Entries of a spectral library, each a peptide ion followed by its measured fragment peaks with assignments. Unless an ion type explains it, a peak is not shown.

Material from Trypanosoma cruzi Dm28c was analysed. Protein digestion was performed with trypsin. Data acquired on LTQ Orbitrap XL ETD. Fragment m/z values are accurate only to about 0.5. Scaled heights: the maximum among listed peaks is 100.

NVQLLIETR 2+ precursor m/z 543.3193
```text
186.13 = 16.5 = a2
214.12 = 13.5 = b2
276.12 = 18.3 = y2
342.10 = 23.7 = b3
405.13 = 47.1 = y3
436.86 = 20.1 = y7(2+)
455.24 = 26.7 = b4
456.23 = 10.0 = b4 isotope
518.25 = 69.4 = y4
519.27 = 19.1 = y4 isotope
551.33 = 16.7 = b5-NH3
568.31 = 36.3 = b5
569.33 = 8.8 = b5 isotope
631.31 = 66.3 = y5
632.29 = 9.1 = y5 isotope
681.35 = 27.3 = b6
682.42 = 9.7 = b6 isotope
744.39 = 51.7 = y6
745.38 = 8.7 = y6 isotope
810.38 = 10.8 = b7
872.44 = 100.0 = y7
873.42 = 31.0 = y7 isotope
```
Match confidence: confident

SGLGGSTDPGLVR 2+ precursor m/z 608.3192
```text
274.16 = 5.0 = y2
315.20 = 5.4 = b4
354.22 = 6.6 = b5-H2O
372.09 = 7.7 = b5
441.24 = 7.1 = b6-H2O
459.24 = 4.5 = b6
470.92 = 11.7 = y10-H2O(2+)
524.31 = 5.3 = y5-NH3
527.40 = 8.5 = y11-H2O(2+)
536.28 = 14.4 = y11(2+)
541.36 = 100.0 = y5
542.37 = 27.0 = y5 isotope
656.40 = 22.7 = y6
675.30 = 31.4 = b8
676.38 = 5.6 = b8 isotope
757.40 = 32.2 = y7
758.44 = 10.7 = y7 isotope
844.44 = 20.2 = y8
845.46 = 7.6 = y8 isotope
901.44 = 21.4 = y9
902.46 = 8.1 = y9 isotope
940.57 = 7.3 = y10-H2O
941.62 = 4.7 = y10-H2O isotope
958.48 = 39.8 = y10
959.51 = 16.5 = y10 isotope
```
Match confidence: confident

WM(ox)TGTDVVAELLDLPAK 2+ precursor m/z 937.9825
```text
315.15 = 26.5 = y3
428.34 = 32.9 = y4
543.47 = 38.5 = y5
656.36 = 24.0 = y6
708.42 = 14.2 = b6
769.55 = 43.0 = y7
789.33 = 36.5 = b7-H2O
790.27 = 19.1 = b7-H2O isotope
888.32 = 45.5 = b8-H2O
898.43 = 38.6 = y8
899.51 = 17.3 = y8 isotope
906.20 = 46.8 = b8
969.52 = 97.7 = y9
970.54 = 43.6 = y9 isotope
1068.61 = 100.0 = y10
1069.61 = 46.3 = y10 isotope
1167.74 = 31.9 = y11
1168.62 = 13.8 = y11 isotope
1219.55 = 20.1 = b11
1220.55 = 15.6 = b11 isotope
1282.74 = 35.8 = y12
1283.70 = 16.8 = y12 isotope
1383.84 = 13.5 = y13
1440.81 = 20.3 = y14
1441.77 = 12.4 = y14 isotope
1447.68 = 16.5 = b13
1448.76 = 16.6 = b13 isotope
1541.71 = 62.8 = y15
1542.77 = 58.9 = y15 isotope
```
Match confidence: confident

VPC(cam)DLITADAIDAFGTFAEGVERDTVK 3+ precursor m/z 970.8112
```text
585.46 = 7.2 = b5
698.46 = 6.3 = b6
781.54 = 4.9 = b7-H2O
814.08 = 23.1 = y15(2+) or y23(3+)
870.61 = 5.4 = b8
871.53 = 7.6 = y16(2+)
886.49 = 7.0 = y8-NH3
903.56 = 8.3 = y8
904.42 = 5.9 = y8 isotope
937.89 = 56.7 = y26(3+)
1012.35 = 8.3 = y19-H2O(2+) or y19-NH3(2+)
1021.21 = 29.5 = y19(2+)
1032.57 = 4.4 = y9
1056.78 = 38.2 = y20(2+)
1098.06 = 8.9 = y21-H2O(2+)
1103.62 = 5.6 = y10
1107.31 = 100.0 = y21(2+)
1163.47 = 26.5 = y22(2+)
1220.37 = 14.5 = y23(2+)
1250.72 = 8.9 = y11
1251.80 = 6.1 = y11 isotope
1277.87 = 34.8 = y24(2+)
1357.91 = 22.5 = y25(2+)
1408.77 = 8.9 = y13
1409.62 = 8.4 = y13 isotope
1555.73 = 5.7 = y14
```
Match confidence: confident

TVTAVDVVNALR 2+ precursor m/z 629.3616
```text
454.39 = 33.9 = b5-H2O
473.32 = 65.9 = y4
474.27 = 25.4 = y4 isotope
529.57 = 63.6 = y10(2+)
569.33 = 22.5 = b6-H2O
572.39 = 34.4 = y5
671.46 = 24.5 = y6
786.47 = 100.0 = y7
787.53 = 30.2 = y7 isotope
885.63 = 52.5 = y8
1057.64 = 42.6 = y10
```
Match confidence: confident